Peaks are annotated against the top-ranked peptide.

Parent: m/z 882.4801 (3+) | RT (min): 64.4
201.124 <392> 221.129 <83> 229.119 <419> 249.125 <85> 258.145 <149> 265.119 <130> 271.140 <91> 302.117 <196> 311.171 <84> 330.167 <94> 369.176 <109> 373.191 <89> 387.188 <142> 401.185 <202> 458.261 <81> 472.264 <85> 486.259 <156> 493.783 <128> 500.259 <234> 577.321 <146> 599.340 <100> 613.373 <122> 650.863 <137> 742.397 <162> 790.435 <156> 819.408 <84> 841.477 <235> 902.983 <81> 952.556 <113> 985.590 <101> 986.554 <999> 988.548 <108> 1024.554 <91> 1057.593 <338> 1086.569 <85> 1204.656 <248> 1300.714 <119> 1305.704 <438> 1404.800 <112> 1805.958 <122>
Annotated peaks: y5 577.321; y7 +NV 790.435; y9 +PV 986.554; y9++ 493.783; y10 +A 1057.593; y11 +F 1204.656; y12 +T 1305.704; y17++ 902.983; b2 +VE 229.119; b3 +T 330.167; b4 +G 387.188; b5 +V 486.259; b6 +L 599.340; b7 +K(+114.04) 841.477; y4-H2O 458.261; b4-H2O 369.176; a2 201.124; internal TF-CO 221.129; internal TF 249.125; internal TGV 258.145; internal PGM(+15.99) 302.117; internal PVN 311.171; internal PGM(+15.99)V 401.185; internal PGM(+15.99)VV 500.259
Suggested sequence: VETGVLK(+114.04)PGM(+15.99)VVTFAPVNVTTEVK 98%
Theoretical neutral mass: 2644.4146 Da
Error: +1.5 ppm
Matched intensity: 75%
Measured neutral mass: 2644.418 Da
Order not shown by the fragments: V1-E2, P8-V12, P16-V17, N18-V19, T20-K24

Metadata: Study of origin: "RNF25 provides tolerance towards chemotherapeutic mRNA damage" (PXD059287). This one is from Homo sapiens. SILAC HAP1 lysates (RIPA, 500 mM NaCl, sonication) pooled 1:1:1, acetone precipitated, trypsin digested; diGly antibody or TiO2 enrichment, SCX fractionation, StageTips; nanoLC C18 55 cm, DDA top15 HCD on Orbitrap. Sample conditions: strain: HAP1; material: cells; dose: 5 µM; time: 4 hours; extract: diGly (ubiquitin remnant) peptide enrichment. Proteolysis was carried out with trypsin. Acquired on Q Exactive Plus with HCD.